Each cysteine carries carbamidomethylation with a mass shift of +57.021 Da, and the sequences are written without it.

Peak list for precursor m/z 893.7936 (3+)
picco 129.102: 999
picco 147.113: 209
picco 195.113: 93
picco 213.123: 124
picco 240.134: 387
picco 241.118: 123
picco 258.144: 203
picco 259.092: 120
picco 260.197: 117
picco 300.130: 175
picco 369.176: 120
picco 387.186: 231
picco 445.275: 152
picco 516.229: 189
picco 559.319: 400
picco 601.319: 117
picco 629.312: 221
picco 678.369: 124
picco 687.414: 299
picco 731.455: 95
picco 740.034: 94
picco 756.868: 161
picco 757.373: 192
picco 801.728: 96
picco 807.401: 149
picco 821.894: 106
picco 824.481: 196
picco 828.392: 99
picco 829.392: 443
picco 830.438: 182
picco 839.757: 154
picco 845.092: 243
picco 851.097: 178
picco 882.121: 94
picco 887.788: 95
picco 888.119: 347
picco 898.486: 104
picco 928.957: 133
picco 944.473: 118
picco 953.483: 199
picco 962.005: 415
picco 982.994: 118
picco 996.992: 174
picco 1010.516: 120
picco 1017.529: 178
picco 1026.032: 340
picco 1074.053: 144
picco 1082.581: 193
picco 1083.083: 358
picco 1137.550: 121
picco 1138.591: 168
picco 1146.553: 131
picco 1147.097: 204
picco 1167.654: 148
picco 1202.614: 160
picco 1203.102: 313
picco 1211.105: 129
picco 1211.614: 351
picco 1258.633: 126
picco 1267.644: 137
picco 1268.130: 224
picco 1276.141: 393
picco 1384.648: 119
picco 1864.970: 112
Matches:
#1 KEEELQGALARGDDETLHKNNALK, very strong, 99%
Modified residues: none
Explained intensity: 71%
Bonds covered: 13 of 23
Measured neutral mass: 2678.359 Da
Residues the ladder does not order: G7-D14, E15-L17, N21-A22
Fragment assignments: {"129.102": "y(1)-H2O", "147.113": "y(1)", "240.134": "b(2)-H2O", "241.118": "b(2)-NH3", "258.144": "b(2)", "259.092": "internal EE", "260.197": "y(2)", "300.130": "internal NNA", "369.176": "b(3)-H2O", "387.186": "b(3)", "445.275": "y(4)", "516.229": "b(4)", "559.319": "y(5)", "601.319": "a(5)", "629.312": "b(5)", "687.414": "y(6)", "756.868": "b(14)++", "757.373": "b(6)", "824.481": "y(7)", "851.097": "y(23)+++", "887.788": "prec-H2O+++", "888.119": "prec-NH3+++", "953.483": "y(18)-NH3++", "962.005": "y(18)++", "996.992": "b(18)++", "1017.529": "y(19)-NH3++", "1026.032": "y(19)++", "1074.053": "y(20)-NH3++", "1082.581": "y(20)++", "1083.083": "y(20)++ isotope", "1138.591": "y(21)-NH3++", "1147.097": "y(21)++", "1167.654": "y(10)", "1202.614": "y(22)-H2O++", "1203.102": "y(22)-NH3++", "1211.614": "y(22)++", "1258.633": "b(23)-NH3++", "1276.141": "y(23)++"}

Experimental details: This sample is of Homo sapiens origin. Protease for the digest: trypsin. Fragmentation = HCD.